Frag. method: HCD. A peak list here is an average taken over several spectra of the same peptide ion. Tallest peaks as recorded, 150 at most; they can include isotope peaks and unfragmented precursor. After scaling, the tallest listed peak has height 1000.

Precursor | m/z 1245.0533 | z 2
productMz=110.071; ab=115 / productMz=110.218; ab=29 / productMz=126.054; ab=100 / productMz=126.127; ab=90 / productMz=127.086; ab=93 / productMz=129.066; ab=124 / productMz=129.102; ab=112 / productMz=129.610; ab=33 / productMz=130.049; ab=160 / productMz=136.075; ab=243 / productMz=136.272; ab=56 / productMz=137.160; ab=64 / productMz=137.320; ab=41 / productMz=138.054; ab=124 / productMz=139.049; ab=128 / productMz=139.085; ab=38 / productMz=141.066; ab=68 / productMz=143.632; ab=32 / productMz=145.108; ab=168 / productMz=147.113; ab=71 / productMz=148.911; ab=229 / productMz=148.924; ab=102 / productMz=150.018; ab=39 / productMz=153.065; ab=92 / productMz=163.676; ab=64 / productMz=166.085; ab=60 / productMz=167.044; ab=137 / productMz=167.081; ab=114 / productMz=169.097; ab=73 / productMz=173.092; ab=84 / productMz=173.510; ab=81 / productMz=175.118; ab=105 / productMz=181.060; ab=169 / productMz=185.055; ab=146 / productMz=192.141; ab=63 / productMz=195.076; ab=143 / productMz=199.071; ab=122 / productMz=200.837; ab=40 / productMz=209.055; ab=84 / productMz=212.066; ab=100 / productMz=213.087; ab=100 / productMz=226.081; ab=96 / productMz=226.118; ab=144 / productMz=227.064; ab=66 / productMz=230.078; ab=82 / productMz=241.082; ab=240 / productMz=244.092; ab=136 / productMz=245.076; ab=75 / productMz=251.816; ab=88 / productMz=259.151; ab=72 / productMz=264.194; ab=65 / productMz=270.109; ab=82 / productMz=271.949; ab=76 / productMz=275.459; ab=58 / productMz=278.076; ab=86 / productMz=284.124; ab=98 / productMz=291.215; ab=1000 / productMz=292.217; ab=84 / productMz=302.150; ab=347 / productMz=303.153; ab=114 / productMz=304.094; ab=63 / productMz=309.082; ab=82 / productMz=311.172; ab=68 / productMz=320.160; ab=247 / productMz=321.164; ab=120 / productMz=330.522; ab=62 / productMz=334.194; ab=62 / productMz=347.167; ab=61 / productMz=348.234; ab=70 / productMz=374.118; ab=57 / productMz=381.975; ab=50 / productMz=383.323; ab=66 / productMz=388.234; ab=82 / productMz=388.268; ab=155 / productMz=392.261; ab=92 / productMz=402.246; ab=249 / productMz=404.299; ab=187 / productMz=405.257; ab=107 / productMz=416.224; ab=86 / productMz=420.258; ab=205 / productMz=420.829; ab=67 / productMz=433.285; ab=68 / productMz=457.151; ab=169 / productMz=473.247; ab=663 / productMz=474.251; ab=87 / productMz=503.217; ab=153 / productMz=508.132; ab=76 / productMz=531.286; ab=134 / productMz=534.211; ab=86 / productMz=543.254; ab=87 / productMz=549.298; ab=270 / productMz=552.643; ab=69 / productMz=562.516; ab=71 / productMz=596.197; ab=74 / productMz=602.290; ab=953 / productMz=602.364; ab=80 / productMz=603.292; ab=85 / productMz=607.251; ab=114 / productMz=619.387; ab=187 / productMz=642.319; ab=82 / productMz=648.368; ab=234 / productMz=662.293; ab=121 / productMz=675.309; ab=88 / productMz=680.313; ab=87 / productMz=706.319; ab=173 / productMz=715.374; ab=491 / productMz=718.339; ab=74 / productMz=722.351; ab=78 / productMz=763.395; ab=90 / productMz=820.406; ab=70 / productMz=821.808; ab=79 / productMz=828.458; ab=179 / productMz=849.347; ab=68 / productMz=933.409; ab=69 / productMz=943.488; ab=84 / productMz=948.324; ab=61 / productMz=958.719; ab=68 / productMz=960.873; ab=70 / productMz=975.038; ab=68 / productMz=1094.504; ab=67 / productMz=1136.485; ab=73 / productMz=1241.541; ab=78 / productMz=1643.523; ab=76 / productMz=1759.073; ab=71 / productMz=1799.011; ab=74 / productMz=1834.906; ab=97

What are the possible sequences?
{"[+144.1021]-NVDEIIDS[+79.9663]GVEGNC[+57.0215]DVEEK[+144.1021]": 0.99}

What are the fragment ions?
145.11 tag ion, 259.15 b1, 291.22 y1, 292.22 y1 isotope, 402.25 y2-H2O, 420.26 y2, 473.25 b3, 474.25 b3 isotope, 531.29 y3-H2O, 549.30 y3, 602.29 b4, 603.29 b4 isotope, 648.37 y4, 715.37 b5, 763.40 y5, 828.46 b6, 943.49 b7